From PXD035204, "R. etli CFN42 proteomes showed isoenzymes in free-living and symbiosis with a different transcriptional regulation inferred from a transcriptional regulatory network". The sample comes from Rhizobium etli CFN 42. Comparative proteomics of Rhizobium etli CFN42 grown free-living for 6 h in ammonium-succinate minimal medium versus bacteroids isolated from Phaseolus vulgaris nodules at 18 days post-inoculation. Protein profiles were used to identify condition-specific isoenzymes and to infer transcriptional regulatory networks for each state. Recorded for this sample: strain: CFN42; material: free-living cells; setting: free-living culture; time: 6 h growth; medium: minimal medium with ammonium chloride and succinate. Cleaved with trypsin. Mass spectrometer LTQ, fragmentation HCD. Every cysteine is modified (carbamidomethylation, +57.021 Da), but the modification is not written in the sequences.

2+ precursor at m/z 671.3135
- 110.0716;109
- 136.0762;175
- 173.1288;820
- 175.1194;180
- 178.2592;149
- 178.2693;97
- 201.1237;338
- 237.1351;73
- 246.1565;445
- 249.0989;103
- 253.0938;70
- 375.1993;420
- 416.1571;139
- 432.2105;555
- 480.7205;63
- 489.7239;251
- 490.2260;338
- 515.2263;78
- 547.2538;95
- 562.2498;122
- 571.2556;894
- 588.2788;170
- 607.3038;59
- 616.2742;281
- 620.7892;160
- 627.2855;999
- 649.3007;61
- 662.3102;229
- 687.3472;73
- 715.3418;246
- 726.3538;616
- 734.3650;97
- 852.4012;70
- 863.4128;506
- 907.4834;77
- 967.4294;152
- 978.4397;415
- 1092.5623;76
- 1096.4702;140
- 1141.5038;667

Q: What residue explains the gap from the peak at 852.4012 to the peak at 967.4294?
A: Difference 115.0282, in line with aspartate (D) (residue mass 115.0269).

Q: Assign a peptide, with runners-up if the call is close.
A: TVYDHVHDEAR, 99%

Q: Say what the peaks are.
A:
110.0716 imm H
136.0762 imm Y
173.1288 a2
175.1194 y1
201.1237 b2
237.1351 HV internal
246.1565 y2
253.0938 DH internal
375.1993 y3
416.1571 YDH internal
432.2105 y7²⁺
480.7205 y8-H2O²⁺
489.7239 y8²⁺
490.2260 y4
515.2263 VYDH internal
562.2498 y9-H2O²⁺
571.2556 y9²⁺
588.2788 a5
616.2742 b5
620.7892 y10²⁺
627.2855 y5
662.3102 parent-H2O²⁺
687.3472 a6
715.3418 b6
726.3538 y6
852.4012 b7
863.4128 y7
967.4294 b8
978.4397 y8
1096.4702 b9
1141.5038 y9

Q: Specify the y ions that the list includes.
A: y1, y2, y3, y4, y5, y6, y7, y8, y9 and y10.

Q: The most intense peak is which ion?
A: m/z 627.2855 = y5; the last 5 residues (HDEAR), charge 1+.